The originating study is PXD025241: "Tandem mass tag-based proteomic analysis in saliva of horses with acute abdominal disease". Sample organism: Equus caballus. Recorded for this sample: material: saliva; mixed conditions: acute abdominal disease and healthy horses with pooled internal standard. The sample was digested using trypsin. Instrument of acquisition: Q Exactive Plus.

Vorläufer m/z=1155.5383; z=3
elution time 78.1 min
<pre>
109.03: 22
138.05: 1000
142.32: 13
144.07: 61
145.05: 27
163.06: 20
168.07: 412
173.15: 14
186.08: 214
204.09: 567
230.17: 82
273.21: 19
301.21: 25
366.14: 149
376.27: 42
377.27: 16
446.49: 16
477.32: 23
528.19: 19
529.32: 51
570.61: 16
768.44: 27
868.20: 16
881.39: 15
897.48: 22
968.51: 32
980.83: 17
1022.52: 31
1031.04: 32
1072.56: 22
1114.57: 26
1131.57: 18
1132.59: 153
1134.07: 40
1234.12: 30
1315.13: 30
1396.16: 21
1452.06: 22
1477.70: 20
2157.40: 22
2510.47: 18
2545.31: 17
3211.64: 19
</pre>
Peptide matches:
  (tmt)-ALDNSSLYAEYQTK(tmt) plus an N-glycan near 1404 Da; its composition is open [90%]
Neutral mass: 3463.593 Da
Peak labels:
138.05	HexNAc fragment
144.07	HexNAc fragment
168.07	HexNAc-2H2O
186.08	HexNAc-H2O
204.09	HexNAc
230.17	whole tag
273.21	a(1)
301.21	b(1)
366.14	HexHexNAc
376.27	y(1)
477.32	y(2)
528.19	Hex2HexNAc
529.32	b(3)
768.44	y(4)
897.48	y(5)
968.51	y(6)
1031.04	Y0++
1114.57	y(7)-NH3
1131.57	y(7)
1132.59	Y1++
1234.12	Y2++
1315.13	Y3++
1396.16	Y4++